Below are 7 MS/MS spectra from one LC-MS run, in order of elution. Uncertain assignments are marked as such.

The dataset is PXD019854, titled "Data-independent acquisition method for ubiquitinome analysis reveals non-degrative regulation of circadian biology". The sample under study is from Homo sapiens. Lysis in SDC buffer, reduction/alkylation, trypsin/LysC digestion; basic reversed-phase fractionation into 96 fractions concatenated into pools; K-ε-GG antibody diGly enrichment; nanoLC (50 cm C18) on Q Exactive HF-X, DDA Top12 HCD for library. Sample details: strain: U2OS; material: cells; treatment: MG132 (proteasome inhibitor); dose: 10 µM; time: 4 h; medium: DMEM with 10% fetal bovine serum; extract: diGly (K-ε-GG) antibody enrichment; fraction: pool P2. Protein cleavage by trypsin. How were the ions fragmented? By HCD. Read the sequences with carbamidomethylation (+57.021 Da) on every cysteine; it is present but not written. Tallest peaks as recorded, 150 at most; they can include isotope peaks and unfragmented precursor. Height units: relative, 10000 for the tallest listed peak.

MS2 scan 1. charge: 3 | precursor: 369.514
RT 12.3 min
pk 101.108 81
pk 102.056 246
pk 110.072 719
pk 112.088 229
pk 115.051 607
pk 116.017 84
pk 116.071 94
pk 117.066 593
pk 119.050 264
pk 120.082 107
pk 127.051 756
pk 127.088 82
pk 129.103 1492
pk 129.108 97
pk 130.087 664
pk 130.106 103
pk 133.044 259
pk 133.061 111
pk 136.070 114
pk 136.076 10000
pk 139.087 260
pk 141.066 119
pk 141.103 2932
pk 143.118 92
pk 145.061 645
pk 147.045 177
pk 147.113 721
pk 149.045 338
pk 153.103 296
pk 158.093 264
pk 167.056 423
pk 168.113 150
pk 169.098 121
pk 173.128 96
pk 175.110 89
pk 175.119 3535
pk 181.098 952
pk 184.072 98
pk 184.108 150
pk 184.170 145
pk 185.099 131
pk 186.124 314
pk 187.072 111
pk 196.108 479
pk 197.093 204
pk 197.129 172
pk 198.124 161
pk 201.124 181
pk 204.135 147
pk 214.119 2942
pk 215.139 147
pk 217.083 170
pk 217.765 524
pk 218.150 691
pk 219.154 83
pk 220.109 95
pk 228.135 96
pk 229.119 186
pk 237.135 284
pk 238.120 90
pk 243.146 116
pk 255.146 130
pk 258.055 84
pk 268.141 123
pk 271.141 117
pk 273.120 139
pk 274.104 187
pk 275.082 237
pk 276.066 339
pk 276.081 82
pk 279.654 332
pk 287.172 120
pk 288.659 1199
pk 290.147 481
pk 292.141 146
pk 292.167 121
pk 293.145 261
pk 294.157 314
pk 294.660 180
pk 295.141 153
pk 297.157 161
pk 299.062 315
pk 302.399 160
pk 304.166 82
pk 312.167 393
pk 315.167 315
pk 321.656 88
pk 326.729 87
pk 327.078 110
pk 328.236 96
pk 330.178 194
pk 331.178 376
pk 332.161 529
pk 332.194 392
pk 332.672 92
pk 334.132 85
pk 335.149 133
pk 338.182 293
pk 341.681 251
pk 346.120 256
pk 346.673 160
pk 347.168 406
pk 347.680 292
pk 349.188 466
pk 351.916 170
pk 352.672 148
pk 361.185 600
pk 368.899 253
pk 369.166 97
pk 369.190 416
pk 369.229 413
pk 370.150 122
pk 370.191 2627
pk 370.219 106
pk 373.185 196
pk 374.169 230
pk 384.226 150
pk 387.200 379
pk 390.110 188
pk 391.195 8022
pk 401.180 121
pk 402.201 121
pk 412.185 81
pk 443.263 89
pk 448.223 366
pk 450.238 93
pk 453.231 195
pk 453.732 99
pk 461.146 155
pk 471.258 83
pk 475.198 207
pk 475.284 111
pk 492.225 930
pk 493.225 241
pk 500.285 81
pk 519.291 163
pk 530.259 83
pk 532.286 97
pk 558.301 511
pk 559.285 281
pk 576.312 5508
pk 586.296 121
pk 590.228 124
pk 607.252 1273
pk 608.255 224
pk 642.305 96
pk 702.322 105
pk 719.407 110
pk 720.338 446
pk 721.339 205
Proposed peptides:
* GSK(gg)LDCNAK: 90%
Annotation: 101.108 -> immonium K; 117.066 -> a2; 127.051 -> b2-18; 129.103 -> y1-18; 130.087 -> y1-17; 130.106 -> y1-18 13C; 133.044 -> immonium C(cam); 145.061 -> b2; 147.113 -> y1; 185.099 -> b3-18(2+); 201.124 -> y2-17; 218.150 -> y2; 219.154 -> y2 13C; 315.167 -> y3-17; 332.194 -> y3; 387.200 -> b3; 475.198 -> y4-17; 492.225 -> y4; 493.225 -> y4 13C; 500.285 -> b4; 590.228 -> y5-17; 607.252 -> y5; 608.255 -> y5 13C; 702.322 -> y6-18; 720.338 -> y6; 721.339 -> y6 13C

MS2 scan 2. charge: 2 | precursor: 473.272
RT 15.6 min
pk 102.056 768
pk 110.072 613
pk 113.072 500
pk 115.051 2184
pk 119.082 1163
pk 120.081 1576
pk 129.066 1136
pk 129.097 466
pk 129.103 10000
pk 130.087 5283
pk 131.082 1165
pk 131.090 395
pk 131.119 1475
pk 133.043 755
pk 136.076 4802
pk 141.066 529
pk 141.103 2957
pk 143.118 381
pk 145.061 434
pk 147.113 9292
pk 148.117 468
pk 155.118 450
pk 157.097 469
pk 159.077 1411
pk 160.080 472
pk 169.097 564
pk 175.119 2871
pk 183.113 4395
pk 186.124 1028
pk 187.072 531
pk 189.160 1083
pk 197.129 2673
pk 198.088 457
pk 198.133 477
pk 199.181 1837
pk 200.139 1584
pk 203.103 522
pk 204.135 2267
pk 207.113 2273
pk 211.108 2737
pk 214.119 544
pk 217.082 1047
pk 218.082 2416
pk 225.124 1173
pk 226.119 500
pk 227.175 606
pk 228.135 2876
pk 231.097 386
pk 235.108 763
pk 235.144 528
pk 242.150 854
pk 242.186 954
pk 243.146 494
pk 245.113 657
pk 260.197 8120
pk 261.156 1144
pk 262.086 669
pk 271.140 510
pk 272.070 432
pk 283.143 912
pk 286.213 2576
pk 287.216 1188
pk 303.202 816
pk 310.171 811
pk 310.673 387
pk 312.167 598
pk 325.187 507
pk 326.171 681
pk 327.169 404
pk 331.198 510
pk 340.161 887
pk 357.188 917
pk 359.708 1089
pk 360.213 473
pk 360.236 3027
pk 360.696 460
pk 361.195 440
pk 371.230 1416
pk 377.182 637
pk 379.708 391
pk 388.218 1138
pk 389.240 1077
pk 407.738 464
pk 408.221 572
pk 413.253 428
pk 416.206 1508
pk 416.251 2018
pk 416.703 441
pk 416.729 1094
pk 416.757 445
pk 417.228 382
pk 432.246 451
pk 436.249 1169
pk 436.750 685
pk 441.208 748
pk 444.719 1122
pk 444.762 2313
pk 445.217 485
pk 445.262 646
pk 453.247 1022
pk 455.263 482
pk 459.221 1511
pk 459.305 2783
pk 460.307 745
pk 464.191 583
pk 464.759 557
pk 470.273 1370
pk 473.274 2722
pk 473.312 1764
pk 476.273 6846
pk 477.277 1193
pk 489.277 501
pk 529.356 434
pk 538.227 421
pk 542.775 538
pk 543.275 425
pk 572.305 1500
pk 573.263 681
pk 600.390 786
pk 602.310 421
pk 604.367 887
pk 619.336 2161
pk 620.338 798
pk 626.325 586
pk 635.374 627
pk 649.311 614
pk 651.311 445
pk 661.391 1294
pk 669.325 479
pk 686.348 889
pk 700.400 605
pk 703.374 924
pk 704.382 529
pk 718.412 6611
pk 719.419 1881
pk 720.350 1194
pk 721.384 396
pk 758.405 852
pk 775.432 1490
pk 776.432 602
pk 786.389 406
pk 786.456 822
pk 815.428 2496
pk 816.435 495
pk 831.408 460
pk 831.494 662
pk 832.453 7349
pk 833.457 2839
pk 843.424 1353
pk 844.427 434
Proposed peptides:
* LNK(gg)SELK: 95%
Annotation: 102.056 -> immonium E; 129.103 -> y1-18; 130.087 -> y1-17; 131.090 -> y1-17 13C; 147.113 -> y1; 148.117 -> y1 13C; 200.139 -> a2; 211.108 -> b2-17; 228.135 -> b2; 242.186 -> y2-18; 260.197 -> y2; 359.708 -> y5(2+); 360.213 -> y5(2+) 13C; 371.230 -> y3-18; 389.240 -> y3; 408.221 -> y6-17(2+); 416.729 -> y6(2+); 417.228 -> y6(2+) 13C; 441.208 -> int(K(gg)SE-18); 453.247 -> b3-17; 459.221 -> int(K(gg)SE); 464.759 -> prec-17(2+); 470.273 -> b3; 473.274 -> prec(2+); 476.273 -> y4; 477.277 -> y4 13C; 572.305 -> int(K(gg)SEL); 573.263 -> int(NK(gg)SE); 669.325 -> b5-17; 686.348 -> b5; 700.400 -> y5-18; 718.412 -> y5; 719.419 -> y5 13C; 815.428 -> y6-17; 816.435 -> y6-17 13C; 832.453 -> y6; 833.457 -> y6 13C

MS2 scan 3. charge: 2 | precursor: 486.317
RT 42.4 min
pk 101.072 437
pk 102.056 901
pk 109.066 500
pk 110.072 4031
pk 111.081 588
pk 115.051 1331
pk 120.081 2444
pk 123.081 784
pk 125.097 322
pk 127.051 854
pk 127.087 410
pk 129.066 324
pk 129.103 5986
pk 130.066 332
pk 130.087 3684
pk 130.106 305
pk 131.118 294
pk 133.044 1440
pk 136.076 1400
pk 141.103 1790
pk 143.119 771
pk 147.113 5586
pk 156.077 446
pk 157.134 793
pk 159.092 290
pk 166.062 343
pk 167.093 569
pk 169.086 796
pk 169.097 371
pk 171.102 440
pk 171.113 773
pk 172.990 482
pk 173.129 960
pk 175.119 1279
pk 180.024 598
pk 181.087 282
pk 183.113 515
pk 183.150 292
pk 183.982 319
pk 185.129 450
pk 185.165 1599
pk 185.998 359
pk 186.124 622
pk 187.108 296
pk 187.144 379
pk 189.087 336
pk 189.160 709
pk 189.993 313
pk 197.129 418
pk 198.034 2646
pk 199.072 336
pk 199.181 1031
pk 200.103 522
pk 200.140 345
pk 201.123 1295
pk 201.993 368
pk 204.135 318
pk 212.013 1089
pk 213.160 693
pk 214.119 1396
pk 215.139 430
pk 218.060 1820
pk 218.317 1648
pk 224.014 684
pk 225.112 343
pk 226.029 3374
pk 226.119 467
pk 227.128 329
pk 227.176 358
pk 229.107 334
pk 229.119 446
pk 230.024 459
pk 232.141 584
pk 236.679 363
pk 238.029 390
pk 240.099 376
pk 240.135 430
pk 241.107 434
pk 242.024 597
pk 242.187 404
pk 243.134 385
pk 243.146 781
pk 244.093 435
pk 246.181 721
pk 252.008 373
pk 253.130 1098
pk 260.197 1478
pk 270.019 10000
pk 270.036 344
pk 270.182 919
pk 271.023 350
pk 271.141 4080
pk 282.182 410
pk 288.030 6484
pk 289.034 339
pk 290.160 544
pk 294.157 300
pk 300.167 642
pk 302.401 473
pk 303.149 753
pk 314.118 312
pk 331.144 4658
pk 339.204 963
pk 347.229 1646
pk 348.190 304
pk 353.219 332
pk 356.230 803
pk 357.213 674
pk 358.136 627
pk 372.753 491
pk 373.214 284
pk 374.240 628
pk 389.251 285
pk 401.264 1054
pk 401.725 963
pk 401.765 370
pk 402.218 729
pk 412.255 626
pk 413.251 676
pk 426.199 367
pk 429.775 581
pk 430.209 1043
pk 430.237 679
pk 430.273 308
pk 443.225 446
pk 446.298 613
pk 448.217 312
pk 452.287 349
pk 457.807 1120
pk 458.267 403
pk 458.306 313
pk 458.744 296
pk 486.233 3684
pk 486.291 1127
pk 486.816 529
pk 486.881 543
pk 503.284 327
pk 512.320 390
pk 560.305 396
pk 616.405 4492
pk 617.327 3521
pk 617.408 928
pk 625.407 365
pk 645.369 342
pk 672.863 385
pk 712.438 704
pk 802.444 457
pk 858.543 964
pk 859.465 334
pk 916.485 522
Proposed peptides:
* LK(gg)GLVSIK: 98%
Annotation: 129.103 -> y1-18; 130.087 -> y1-17; 130.106 -> y1-18 13C; 147.113 -> y1; 215.139 -> y4-17(2+); 242.187 -> y2-18; 260.197 -> y2; 339.204 -> b2-17; 347.229 -> y3; 356.230 -> b2; 413.251 -> b3; 429.775 -> y7(2+); 430.273 -> y7(2+) 13C; 446.298 -> y4; 616.405 -> y6; 617.408 -> y6 13C; 625.407 -> b5; 712.438 -> b6; 858.543 -> y7

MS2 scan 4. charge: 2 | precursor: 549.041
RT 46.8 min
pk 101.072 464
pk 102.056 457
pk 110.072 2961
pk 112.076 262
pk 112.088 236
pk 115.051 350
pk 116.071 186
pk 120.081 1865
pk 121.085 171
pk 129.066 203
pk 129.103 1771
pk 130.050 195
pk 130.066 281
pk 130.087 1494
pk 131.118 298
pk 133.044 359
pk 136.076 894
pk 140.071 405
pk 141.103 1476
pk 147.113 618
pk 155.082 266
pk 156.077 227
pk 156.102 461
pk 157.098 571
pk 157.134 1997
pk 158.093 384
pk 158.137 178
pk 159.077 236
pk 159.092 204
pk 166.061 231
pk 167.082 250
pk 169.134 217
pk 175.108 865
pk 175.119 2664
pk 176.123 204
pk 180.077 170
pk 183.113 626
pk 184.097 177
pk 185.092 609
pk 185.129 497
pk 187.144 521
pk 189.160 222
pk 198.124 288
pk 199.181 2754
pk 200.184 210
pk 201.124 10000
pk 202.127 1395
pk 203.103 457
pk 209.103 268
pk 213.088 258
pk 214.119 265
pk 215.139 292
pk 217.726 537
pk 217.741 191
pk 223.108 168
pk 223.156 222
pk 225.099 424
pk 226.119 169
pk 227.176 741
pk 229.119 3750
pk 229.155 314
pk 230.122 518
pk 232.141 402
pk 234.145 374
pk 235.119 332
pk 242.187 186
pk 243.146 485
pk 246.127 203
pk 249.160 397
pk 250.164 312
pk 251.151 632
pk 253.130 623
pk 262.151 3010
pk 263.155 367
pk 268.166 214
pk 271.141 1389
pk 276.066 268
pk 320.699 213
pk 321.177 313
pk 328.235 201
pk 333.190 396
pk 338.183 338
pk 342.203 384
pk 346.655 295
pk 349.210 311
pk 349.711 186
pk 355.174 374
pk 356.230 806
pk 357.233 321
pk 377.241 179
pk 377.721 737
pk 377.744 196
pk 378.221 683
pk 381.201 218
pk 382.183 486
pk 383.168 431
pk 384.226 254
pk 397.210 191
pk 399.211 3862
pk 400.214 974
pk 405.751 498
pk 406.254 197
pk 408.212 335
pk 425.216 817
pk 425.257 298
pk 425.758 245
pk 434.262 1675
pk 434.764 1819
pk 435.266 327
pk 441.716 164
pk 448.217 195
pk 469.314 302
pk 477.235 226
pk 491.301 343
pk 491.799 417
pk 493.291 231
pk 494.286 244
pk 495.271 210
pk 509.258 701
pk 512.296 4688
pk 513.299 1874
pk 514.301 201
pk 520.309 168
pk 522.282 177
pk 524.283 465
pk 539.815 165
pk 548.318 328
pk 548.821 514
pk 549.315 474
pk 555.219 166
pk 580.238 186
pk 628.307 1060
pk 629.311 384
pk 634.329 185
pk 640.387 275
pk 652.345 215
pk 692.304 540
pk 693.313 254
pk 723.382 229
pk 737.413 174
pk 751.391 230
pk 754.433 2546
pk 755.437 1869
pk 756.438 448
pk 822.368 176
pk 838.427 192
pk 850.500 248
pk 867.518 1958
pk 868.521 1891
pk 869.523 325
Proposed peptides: unassigned

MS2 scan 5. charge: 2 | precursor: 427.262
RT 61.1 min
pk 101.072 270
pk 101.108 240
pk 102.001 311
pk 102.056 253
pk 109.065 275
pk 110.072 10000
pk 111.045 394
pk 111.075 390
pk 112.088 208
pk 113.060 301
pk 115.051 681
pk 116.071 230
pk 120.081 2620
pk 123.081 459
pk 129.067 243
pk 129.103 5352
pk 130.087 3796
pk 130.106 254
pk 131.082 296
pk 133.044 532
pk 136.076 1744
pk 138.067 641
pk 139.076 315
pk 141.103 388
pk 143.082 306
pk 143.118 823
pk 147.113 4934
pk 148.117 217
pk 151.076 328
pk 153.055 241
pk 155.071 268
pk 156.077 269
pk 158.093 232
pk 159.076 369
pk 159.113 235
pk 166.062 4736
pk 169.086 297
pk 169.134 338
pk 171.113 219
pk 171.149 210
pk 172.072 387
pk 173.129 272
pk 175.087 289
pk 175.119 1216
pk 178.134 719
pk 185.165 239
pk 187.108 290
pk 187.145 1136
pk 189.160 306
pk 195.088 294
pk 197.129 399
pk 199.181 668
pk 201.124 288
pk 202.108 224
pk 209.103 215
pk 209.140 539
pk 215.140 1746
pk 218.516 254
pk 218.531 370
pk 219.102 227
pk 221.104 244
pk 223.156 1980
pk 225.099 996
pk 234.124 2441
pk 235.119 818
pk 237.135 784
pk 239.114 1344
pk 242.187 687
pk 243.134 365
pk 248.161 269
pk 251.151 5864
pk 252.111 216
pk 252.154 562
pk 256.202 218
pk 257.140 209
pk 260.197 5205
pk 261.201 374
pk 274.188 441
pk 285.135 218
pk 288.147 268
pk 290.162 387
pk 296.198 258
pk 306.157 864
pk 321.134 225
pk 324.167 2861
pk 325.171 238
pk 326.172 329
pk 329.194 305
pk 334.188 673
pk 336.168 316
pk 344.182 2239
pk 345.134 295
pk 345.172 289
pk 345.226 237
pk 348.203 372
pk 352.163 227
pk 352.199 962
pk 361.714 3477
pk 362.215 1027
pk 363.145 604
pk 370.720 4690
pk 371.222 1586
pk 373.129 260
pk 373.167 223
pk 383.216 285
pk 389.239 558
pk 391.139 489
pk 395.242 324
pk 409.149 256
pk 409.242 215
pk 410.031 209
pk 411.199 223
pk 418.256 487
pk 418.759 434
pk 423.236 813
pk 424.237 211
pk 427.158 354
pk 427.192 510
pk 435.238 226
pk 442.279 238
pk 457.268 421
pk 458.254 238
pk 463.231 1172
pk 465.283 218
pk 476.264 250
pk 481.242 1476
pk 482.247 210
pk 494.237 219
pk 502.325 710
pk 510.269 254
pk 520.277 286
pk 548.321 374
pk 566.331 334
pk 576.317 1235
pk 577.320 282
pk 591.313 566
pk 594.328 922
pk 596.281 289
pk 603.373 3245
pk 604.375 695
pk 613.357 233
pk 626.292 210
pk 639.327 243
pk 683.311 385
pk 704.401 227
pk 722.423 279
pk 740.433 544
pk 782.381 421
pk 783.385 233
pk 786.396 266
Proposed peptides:
* IHTLELK: 90%
Annotation: 101.108 -> immonium K; 102.056 -> immonium E; 110.072 -> immonium H; 111.075 -> immonium H 13C; 129.103 -> y1-18; 130.087 -> y1-17; 130.106 -> y1-18 13C; 147.113 -> y1; 148.117 -> y1 13C; 187.145 -> int(TL-28); 197.129 -> int(TL-18); 215.140 -> int(TL); 221.104 -> int(HT-18); 223.156 -> a2; 239.114 -> int(HT); 242.187 -> y2-18; 243.134 -> int(LE); 251.151 -> b2; 252.154 -> b2 13C; 260.197 -> y2; 261.201 -> y2 13C; 326.172 -> int(TLE-18); 334.188 -> b3-18; 344.182 -> int(TLE); 352.199 -> b3; 361.714 -> y6-18(2+); 362.215 -> y6-18(2+) 13C; 370.720 -> y6(2+); 371.222 -> y6(2+) 13C; 389.239 -> y3; 418.256 -> prec-18(2+); 418.759 -> prec-18(2+) 13C; 457.268 -> int(TLEL); 465.283 -> b4; 481.242 -> int(HTLE); 482.247 -> int(HTLE) 13C; 502.325 -> y4; 566.331 -> a5; 576.317 -> b5-18; 577.320 -> b5-18 13C; 594.328 -> b5; 603.373 -> y5; 604.375 -> y5 13C; 722.423 -> y6-18; 740.433 -> y6

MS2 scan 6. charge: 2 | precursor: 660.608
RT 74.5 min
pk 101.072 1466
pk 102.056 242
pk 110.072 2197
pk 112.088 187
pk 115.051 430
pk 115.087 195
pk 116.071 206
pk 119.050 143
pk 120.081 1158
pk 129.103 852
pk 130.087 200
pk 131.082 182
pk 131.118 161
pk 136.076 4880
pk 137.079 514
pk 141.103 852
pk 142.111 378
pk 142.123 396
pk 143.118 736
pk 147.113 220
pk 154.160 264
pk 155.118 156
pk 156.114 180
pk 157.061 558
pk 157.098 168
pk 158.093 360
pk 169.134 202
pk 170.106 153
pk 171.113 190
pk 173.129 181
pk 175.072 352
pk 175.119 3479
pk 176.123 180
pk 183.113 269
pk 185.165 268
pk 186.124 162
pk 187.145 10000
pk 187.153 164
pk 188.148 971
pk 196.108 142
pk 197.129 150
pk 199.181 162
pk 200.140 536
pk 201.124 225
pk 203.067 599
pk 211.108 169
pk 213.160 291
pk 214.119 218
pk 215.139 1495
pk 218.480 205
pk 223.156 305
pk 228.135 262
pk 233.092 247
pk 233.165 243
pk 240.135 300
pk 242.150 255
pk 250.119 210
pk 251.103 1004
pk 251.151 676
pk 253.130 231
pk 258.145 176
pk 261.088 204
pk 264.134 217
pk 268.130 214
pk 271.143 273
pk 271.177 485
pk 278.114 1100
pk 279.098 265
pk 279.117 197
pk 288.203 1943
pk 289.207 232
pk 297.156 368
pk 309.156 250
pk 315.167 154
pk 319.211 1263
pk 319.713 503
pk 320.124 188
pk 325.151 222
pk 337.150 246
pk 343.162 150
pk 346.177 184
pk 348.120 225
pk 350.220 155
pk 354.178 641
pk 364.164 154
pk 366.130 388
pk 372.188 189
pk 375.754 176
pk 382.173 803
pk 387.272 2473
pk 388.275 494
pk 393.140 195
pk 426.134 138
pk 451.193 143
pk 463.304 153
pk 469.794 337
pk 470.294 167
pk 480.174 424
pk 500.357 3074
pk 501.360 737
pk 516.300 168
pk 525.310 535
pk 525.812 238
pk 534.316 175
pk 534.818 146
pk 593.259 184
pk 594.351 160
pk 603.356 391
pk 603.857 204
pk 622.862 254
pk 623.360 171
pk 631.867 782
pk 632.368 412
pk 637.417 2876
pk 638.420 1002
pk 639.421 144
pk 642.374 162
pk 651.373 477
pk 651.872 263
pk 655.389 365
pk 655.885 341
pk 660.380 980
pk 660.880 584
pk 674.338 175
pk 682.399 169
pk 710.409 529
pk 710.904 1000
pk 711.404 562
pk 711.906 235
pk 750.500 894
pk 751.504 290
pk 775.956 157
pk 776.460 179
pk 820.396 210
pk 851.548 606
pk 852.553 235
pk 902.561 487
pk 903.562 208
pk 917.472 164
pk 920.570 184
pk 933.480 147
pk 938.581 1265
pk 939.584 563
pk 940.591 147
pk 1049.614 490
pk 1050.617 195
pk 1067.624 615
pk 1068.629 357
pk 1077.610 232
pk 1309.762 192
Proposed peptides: no peptide assigned

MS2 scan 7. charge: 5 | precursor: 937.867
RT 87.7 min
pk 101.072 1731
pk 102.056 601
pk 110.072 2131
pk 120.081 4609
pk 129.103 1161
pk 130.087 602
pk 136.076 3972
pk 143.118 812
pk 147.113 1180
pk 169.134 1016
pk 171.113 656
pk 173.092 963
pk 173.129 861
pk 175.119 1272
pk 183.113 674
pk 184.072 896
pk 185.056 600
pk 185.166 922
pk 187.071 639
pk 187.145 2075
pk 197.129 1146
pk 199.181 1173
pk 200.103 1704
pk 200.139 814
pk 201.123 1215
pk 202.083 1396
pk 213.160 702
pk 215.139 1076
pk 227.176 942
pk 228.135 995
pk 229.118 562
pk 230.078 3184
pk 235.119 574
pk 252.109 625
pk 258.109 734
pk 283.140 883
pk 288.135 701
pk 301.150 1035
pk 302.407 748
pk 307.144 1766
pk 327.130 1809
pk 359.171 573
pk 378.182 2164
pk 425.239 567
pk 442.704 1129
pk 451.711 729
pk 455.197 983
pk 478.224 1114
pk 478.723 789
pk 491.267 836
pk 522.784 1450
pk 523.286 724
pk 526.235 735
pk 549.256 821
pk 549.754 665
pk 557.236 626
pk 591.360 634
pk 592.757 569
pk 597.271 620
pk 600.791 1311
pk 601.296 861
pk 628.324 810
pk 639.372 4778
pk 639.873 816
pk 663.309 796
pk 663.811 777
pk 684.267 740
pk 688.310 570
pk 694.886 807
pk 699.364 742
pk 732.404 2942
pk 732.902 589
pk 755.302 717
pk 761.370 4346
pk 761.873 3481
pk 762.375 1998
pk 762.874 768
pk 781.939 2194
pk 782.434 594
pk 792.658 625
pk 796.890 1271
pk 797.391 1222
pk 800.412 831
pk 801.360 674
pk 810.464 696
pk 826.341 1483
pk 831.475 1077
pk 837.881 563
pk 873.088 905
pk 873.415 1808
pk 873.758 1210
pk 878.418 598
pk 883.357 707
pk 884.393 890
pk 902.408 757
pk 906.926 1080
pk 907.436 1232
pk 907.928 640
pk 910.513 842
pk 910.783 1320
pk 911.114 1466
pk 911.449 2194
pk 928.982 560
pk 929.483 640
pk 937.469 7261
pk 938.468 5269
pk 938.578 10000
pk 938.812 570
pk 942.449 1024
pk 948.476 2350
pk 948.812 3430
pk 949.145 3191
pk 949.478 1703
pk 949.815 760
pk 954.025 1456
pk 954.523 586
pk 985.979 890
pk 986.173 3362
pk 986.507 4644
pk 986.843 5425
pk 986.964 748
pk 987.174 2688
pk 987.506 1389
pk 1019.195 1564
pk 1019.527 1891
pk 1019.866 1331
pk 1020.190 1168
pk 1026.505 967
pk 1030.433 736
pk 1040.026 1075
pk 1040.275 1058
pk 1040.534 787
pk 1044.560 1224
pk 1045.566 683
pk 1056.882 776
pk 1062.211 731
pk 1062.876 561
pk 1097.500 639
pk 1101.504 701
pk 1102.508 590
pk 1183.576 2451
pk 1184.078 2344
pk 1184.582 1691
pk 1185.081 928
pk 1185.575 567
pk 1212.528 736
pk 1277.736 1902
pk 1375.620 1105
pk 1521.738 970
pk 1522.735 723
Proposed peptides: no confident match